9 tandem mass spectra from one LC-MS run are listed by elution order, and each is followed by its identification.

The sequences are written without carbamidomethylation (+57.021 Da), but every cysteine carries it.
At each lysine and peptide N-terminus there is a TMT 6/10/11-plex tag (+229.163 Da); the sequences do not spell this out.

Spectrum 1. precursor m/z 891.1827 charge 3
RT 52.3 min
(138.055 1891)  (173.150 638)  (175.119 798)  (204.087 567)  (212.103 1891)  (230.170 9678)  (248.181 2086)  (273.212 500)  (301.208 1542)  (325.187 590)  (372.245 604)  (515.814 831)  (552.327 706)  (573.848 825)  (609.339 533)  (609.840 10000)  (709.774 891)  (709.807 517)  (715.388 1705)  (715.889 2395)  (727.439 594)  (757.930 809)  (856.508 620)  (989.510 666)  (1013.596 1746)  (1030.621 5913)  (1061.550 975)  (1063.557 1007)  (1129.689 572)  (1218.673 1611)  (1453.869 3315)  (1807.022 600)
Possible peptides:
* AASGTKEDPNLVPSISNKR (prob. 0.90)
Monoisotopic mass: 2670.5273 Da
Annotation: [(175.12, "y1"), (1030.62, "y7"), (515.81, "y7++"), (1129.69, "y8"), (1453.87, "y11"), (727.44, "y11++"), (301.21, "b1"), (372.25, "b2"), (552.33, "b7++"), (1218.67, "b8"), (609.84, "b8++"), (715.39, "b10++"), (1013.60, "y7-NH3"), (273.21, "a1"), (212.10, "PN internal"), (325.19, "PNL internal"), (856.51, "PSISNK internal"), (230.17, "tag ion"), (715.89, "b10++ M+1")]

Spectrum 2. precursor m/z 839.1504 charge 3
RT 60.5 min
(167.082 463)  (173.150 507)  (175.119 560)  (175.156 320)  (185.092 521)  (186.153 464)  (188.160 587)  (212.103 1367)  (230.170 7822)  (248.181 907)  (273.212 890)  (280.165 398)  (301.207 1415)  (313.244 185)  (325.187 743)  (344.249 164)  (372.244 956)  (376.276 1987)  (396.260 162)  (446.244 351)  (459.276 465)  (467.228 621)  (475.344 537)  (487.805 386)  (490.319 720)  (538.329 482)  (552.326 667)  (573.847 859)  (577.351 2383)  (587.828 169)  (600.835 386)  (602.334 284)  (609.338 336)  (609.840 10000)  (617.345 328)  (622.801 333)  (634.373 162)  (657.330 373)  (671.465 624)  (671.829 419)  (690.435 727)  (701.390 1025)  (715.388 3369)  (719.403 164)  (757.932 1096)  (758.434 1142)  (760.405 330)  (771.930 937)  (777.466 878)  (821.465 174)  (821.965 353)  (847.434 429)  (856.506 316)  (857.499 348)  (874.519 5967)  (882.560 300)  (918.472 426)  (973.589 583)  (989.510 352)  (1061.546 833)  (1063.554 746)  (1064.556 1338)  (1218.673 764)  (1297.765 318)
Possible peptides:
* AASGTKEDPNLVPSISNK (prob. 0.99)
Monoisotopic mass: 2514.4262 Da
Annotation: [(376.28, "y1"), (490.32, "y2"), (577.35, "y3"), (690.44, "y4"), (777.47, "y5"), (874.52, "y6"), (973.59, "y7"), (1297.77, "y10"), (301.21, "b1"), (372.24, "b2"), (459.28, "b3"), (617.35, "b5"), (487.81, "b6++"), (552.33, "b7++"), (1218.67, "b8"), (609.84, "b8++"), (715.39, "b10++"), (771.93, "b11++"), (821.47, "b12++"), (856.51, "y6-H2O"), (857.50, "y6-NH3"), (600.84, "b8-H2O++"), (273.21, "a1"), (344.25, "a2"), (167.08, "PS-H2O internal"), (185.09, "PS internal"), (212.10, "PN internal"), (325.19, "PNL internal"), (602.33, "KED internal"), (230.17, "tag ion")]

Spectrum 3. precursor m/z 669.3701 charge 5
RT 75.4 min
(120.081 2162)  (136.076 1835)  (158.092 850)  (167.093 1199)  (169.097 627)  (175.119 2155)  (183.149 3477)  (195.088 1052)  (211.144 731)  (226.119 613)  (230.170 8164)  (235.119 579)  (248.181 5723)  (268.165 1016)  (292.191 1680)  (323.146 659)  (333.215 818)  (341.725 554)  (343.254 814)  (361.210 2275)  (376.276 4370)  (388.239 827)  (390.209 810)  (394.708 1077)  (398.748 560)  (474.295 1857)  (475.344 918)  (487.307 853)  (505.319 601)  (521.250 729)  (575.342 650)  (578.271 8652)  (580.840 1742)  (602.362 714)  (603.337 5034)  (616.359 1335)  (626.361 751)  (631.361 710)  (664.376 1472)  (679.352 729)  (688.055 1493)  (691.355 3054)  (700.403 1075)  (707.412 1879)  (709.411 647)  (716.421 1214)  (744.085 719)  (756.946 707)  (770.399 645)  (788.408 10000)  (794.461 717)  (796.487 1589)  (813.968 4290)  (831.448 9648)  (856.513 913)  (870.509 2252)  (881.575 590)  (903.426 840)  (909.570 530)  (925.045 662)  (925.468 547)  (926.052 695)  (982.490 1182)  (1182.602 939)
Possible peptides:
* MLEIDPQKVNIHGGAVSLGHPIGMSGAR (prob. 0.99)
Monoisotopic mass: 3341.8106 Da
Protein's organism: Mus musculus
Annotation: [(175.12, "y1"), (390.21, "y4"), (521.25, "y5"), (578.27, "y6"), (691.36, "y7"), (788.41, "y8"), (394.71, "y8++"), (925.47, "y9"), (982.49, "y10"), (1182.60, "y12"), (361.21, "b1"), (474.30, "b2"), (603.34, "b3"), (716.42, "b4"), (831.45, "b5"), (707.41, "b8++"), (756.95, "b9++"), (813.97, "b10++"), (870.51, "b11++"), (626.36, "b12+++"), (664.38, "b14+++"), (688.06, "b15+++"), (158.09, "y1-NH3"), (770.40, "y8-H2O"), (333.22, "a1"), (575.34, "a3"), (167.09, "HG-CO internal"), (183.15, "PI-CO internal"), (195.09, "HG internal"), (211.14, "PI internal"), (226.12, "PQ internal"), (235.12, "HP internal"), (268.17, "PIG internal"), (323.15, "HGGA internal"), (796.49, "PQKVN internal"), (909.57, "PQKVNI internal"), (230.17, "tag ion")]

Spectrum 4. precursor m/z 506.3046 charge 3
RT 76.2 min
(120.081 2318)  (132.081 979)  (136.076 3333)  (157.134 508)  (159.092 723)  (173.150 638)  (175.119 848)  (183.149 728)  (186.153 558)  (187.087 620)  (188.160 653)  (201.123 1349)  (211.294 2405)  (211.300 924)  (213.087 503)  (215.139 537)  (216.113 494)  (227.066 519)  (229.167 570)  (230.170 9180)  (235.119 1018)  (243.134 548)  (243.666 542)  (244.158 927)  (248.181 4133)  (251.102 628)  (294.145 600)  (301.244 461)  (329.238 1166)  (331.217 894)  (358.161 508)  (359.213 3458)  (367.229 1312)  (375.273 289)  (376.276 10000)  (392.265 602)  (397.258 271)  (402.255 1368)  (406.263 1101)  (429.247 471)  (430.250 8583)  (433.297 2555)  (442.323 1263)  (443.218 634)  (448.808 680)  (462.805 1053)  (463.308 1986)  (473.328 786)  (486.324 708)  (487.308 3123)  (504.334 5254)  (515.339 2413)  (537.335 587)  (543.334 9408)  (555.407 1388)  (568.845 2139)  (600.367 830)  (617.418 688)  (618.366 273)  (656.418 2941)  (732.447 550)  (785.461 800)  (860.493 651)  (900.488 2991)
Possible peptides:
* EAILEDLQK (prob. 0.99)
Monoisotopic mass: 1515.8914 Da
Protein's organism: Mus musculus
Annotation: [(376.28, "y1"), (504.33, "y2"), (617.42, "y3"), (732.45, "y4"), (359.21, "b1"), (430.25, "b2"), (543.33, "b3"), (656.42, "b4"), (785.46, "b5"), (900.49, "b6"), (486.32, "y2-H2O"), (487.31, "y2-NH3"), (244.16, "y2-NH3++"), (331.22, "a1"), (402.26, "a2"), (515.34, "a3"), (215.14, "LE-CO internal"), (243.13, "LE internal"), (358.16, "LED internal"), (230.17, "tag ion")]

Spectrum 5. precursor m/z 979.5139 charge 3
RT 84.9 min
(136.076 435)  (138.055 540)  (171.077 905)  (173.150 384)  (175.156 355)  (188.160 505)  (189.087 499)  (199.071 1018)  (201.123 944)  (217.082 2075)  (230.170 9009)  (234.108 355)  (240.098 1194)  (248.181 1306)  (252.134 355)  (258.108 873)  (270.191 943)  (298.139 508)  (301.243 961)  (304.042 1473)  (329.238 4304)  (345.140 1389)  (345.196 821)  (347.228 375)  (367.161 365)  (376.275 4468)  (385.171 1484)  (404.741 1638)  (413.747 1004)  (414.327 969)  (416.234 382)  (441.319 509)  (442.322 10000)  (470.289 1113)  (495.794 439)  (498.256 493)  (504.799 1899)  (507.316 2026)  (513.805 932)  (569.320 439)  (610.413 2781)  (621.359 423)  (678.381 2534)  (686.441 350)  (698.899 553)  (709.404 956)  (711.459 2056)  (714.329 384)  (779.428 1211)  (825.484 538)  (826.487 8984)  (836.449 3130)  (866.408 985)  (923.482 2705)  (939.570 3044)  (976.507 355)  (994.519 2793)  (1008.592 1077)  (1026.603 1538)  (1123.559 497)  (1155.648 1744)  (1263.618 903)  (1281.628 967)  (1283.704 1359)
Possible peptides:
* VIPATDLSEQISTAGTEASGTGNMK (prob. 0.99)
Monoisotopic mass: 2935.5214 Da
Protein's organism: Mus musculus
Annotation: [(376.28, "y1"), (507.32, "y2"), (621.36, "y3"), (678.38, "y4"), (779.43, "y5"), (836.45, "y6"), (923.48, "y7"), (994.52, "y8"), (1123.56, "y9"), (1281.63, "y11"), (329.24, "b1"), (442.32, "b2"), (610.41, "b4"), (711.46, "b5"), (826.49, "b6"), (939.57, "b7"), (1026.60, "b8"), (1155.65, "b9"), (1283.70, "b10"), (976.51, "y8-H2O"), (1263.62, "y11-H2O"), (1008.59, "b8-H2O"), (301.24, "a1"), (414.33, "a2"), (171.08, "ST-H2O internal"), (189.09, "ST internal"), (199.07, "TD-H2O internal"), (201.12, "LS internal"), (217.08, "TD internal"), (240.10, "EQ-H2O internal"), (258.11, "EQ internal"), (345.14, "SEQ internal"), (385.17, "PATD internal"), (498.26, "PATDL internal"), (230.17, "tag ion")]

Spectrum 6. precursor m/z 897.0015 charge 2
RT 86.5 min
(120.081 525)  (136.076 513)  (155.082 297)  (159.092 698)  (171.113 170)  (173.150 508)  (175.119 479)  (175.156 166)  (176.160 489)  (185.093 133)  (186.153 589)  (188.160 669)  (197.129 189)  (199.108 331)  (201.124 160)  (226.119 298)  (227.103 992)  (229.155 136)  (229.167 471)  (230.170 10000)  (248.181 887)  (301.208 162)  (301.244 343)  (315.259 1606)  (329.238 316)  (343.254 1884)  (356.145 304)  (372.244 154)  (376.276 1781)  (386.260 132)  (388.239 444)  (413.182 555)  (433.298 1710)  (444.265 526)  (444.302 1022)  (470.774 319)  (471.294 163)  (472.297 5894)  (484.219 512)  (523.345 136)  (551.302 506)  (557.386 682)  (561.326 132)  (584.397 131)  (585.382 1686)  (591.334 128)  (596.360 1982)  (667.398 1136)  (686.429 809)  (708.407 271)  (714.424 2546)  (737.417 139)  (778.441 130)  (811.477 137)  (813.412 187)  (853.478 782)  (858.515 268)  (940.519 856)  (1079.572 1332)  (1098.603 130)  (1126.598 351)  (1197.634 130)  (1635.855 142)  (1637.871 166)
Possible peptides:
* LEIEPEWAYGK (prob. 0.99)
Monoisotopic mass: 1791.9813 Da
Protein's organism: Mus musculus
Annotation: [(376.28, "y1"), (433.30, "y2"), (596.36, "y3"), (667.40, "y4"), (853.48, "y5"), (1079.57, "y7"), (343.25, "b1"), (472.30, "b2"), (585.38, "b3"), (714.42, "b4"), (811.48, "b5"), (940.52, "b6"), (1126.60, "b7"), (1197.63, "b8"), (315.26, "a1"), (444.30, "a2"), (557.39, "a3"), (686.43, "a4"), (1098.60, "a7"), (199.11, "EP-CO internal"), (227.10, "EP internal"), (356.15, "EPE internal"), (413.18, "PEW internal"), (484.22, "PEWA internal"), (136.08, "immonium Y"), (159.09, "immonium W"), (230.17, "tag ion")]

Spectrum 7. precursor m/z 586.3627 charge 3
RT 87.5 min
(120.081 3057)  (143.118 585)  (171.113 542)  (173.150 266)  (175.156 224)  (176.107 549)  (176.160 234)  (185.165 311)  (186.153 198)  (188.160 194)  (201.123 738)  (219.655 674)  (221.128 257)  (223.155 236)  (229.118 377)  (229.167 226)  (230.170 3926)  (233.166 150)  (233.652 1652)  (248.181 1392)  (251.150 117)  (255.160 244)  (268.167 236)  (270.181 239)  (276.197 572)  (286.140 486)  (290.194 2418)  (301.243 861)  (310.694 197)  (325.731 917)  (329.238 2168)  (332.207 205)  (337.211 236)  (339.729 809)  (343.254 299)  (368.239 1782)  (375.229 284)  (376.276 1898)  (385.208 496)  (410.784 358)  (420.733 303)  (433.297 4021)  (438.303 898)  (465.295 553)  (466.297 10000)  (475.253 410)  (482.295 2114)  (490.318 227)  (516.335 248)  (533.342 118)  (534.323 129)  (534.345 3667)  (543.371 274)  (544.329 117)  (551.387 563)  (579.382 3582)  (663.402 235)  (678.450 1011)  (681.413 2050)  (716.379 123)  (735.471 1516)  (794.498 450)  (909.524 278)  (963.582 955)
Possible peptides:
* VHLVGIDIFTGK (prob. 0.99)
Monoisotopic mass: 1756.0653 Da
Annotation: [(376.28, "y1"), (433.30, "y2"), (534.35, "y3"), (681.41, "y4"), (794.50, "y5"), (909.52, "y6"), (329.24, "b1"), (466.30, "b2"), (233.65, "b2++"), (579.38, "b3"), (290.19, "b3++"), (678.45, "b4"), (339.73, "b4++"), (735.47, "b5"), (368.24, "b5++"), (963.58, "b7"), (482.30, "b7++"), (516.34, "y3-H2O"), (663.40, "y4-H2O"), (332.21, "y4-H2O++"), (301.24, "a1"), (438.30, "a2"), (551.39, "a3"), (143.12, "GI-CO internal"), (171.11, "GI internal"), (201.12, "ID-CO internal"), (223.16, "HL-CO internal"), (229.12, "ID internal"), (251.15, "HL internal"), (270.18, "LVG internal"), (286.14, "GID internal"), (385.21, "VGID internal"), (120.08, "immonium F"), (230.17, "tag ion")]

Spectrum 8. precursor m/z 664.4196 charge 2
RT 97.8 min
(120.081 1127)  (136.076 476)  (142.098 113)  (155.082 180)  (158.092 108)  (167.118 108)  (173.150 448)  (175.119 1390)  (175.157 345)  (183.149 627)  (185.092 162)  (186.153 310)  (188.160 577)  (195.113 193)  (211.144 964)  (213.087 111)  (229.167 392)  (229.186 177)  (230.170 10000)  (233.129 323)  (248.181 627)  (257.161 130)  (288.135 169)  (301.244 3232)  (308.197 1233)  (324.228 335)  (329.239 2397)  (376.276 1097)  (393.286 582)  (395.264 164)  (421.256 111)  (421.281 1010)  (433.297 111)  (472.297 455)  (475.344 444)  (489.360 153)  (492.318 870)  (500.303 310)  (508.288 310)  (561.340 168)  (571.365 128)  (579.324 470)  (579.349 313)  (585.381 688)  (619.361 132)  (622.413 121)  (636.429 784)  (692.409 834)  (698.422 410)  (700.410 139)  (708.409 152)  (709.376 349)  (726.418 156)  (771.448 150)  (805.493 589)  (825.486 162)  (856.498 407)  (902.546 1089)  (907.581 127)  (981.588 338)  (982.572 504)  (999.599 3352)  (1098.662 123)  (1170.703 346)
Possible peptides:
* VPPLIASFVR (prob. 0.99)
Monoisotopic mass: 1326.8226 Da
Protein's organism: Mus musculus
Annotation: [(175.12, "y1"), (421.26, "y3"), (508.29, "y4"), (579.32, "y5"), (692.41, "y6"), (805.49, "y7"), (902.55, "y8"), (999.60, "y9"), (500.30, "y9++"), (329.24, "b1"), (636.43, "b4"), (907.58, "b7"), (158.09, "y1-NH3"), (257.16, "y2-NH3"), (981.59, "y9-H2O"), (982.57, "y9-NH3"), (301.24, "a1"), (308.20, "PPL internal"), (324.23, "PLI internal"), (395.26, "PLIA internal"), (421.28, "PPLI internal"), (492.32, "PPLIA internal"), (579.35, "PPLIAS internal"), (120.08, "immonium F"), (230.17, "tag ion")]

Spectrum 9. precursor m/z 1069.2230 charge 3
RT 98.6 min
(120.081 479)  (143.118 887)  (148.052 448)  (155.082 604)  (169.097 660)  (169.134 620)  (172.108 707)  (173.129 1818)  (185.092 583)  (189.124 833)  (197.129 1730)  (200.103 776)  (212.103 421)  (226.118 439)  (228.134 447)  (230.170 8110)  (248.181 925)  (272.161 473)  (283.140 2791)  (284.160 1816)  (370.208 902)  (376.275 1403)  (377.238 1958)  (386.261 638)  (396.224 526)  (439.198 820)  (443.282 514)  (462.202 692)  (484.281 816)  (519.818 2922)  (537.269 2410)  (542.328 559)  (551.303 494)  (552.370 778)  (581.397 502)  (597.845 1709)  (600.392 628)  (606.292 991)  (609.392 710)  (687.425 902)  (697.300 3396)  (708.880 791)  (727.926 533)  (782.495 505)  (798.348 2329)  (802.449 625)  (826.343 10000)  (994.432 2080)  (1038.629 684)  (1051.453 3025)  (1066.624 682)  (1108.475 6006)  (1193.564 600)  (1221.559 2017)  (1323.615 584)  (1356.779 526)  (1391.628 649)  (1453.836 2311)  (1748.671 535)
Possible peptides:
* FCCEPAGGLTSLTEPPKGPGFGVQAGL (prob. 0.90)
Monoisotopic mass: 3204.6353 Da
Protein's organism: Mus musculus
Annotation: [(189.12, "y2"), (1356.78, "y12"), (1453.84, "y13"), (377.24, "b1"), (537.27, "b2"), (697.30, "b3"), (826.34, "b4"), (994.43, "b6"), (1051.45, "b7"), (1108.48, "b8"), (1221.56, "b9"), (370.21, "y4-H2O"), (1391.63, "b11-H2O"), (798.35, "a4"), (1193.56, "a9"), (155.08, "GP internal"), (169.10, "PA internal"), (172.11, "QA-CO internal"), (200.10, "QA internal"), (212.10, "GPG internal"), (226.12, "PAG internal"), (228.13, "VQ internal"), (272.16, "GLT internal"), (283.14, "PAGG internal"), (396.22, "PAGGL internal"), (552.37, "PPK internal"), (609.39, "PPKG internal"), (120.08, "immonium F"), (230.17, "tag ion")]

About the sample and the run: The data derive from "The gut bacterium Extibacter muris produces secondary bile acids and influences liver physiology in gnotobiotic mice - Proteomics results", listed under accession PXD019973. Sample from Mus musculus. Mice were colonized from birth with the minimal microbiota Oligo-MM with or without Extibacter muris and fed a low-fat or high-fat diet for eight weeks. Liver proteomes were measured by TMT-labelled untargeted proteomics to assess the effect of E. muris colonization. Experimental condition: material: liver. Peptides were generated by digestion with trypsin. Data were collected on Q Exactive HF.